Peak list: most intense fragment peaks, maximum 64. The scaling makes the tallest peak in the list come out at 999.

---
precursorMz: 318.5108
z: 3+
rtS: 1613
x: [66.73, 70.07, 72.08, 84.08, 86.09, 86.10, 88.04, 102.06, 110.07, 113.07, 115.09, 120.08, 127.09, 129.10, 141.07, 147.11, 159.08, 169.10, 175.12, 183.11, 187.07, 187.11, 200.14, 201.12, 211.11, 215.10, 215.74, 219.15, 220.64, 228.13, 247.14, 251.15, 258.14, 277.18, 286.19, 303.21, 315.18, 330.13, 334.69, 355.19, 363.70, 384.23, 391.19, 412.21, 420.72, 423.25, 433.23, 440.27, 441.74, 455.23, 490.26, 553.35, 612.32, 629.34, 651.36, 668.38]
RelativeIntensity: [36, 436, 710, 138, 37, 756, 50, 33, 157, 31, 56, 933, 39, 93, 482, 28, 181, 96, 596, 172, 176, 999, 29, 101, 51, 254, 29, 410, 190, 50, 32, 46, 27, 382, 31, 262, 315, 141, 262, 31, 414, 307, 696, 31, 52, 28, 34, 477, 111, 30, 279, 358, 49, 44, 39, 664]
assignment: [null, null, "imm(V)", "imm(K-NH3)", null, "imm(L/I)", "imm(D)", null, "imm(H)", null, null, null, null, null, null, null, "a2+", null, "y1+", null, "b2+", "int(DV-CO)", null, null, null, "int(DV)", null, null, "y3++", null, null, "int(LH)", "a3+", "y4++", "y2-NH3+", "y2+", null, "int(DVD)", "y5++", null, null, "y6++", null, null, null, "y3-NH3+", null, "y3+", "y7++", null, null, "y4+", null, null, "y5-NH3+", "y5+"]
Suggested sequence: ADVDLHKR
Reliability: 0.99
PTMs: none | Molecular formula: C40H68N14O13 | Monoisotopic mass: 952.5090 Da | Precursor error: +1.6 ppm | Matched intensity: 59% | Bonds covered: 7 of 7 | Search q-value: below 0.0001 | Precursor neutral mass: 952.511 Da

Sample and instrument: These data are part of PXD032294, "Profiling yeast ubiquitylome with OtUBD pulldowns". Sample: Saccharomyces cerevisiae. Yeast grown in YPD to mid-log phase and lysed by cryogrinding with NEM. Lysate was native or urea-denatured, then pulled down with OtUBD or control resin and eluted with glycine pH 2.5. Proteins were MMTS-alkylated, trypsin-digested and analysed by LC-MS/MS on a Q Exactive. The sample: material: whole cell lysate, affinity pulldown eluate; medium: YPD; time: mid-exponential phase. Proteolysis was carried out with trypsin. Measurements were performed with Q Exactive as the instrument.